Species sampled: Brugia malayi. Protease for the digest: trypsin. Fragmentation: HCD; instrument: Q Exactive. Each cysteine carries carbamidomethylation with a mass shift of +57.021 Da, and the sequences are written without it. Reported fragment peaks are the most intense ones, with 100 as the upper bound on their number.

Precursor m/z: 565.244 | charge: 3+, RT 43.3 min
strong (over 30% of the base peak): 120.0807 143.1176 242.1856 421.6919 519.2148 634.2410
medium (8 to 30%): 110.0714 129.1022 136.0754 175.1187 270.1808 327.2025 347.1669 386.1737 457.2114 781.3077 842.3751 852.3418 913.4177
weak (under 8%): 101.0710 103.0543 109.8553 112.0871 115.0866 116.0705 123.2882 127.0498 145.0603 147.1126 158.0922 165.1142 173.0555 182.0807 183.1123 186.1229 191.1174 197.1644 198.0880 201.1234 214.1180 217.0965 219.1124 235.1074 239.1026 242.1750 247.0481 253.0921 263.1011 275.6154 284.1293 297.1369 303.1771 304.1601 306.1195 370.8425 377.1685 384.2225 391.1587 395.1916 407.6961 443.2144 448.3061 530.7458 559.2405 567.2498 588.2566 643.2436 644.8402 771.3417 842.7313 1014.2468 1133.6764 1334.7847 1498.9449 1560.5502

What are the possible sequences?
KGEHDFGAAFDGDGDR (very strong, 99%)

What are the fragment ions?
immonium H (110.0714); immonium R-17 (112.0871); immonium F (120.0807); internal-DG-28 (145.0603); y1-17 (158.0922); internal-DG (173.0555); y1 (175.1187); b2 (186.1229); internal-AF-28 (191.1174); internal-AF (219.1124); internal-DF-28 (235.1074); internal-HD (253.0921); internal-DF (263.1011); b5-17(2+) (275.6154); b5(2+) (284.1293); y3 (347.1669); b7-18(2+) (377.1685); b7(2+) (386.1737); y7(2+) (391.1587); b8(2+) (421.6919); b9(2+) (457.2114); y5 (519.2148); b10(2+) (530.7458); precursor-18(3+) (559.2405); b5 (567.2498); b11(2+) (588.2566); y6 (634.2410); b7 (771.3417); y7 (781.3077); b8 (842.3751); y8 (852.3418); b9 (913.4177)

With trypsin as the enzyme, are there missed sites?
1 skipped, after K1.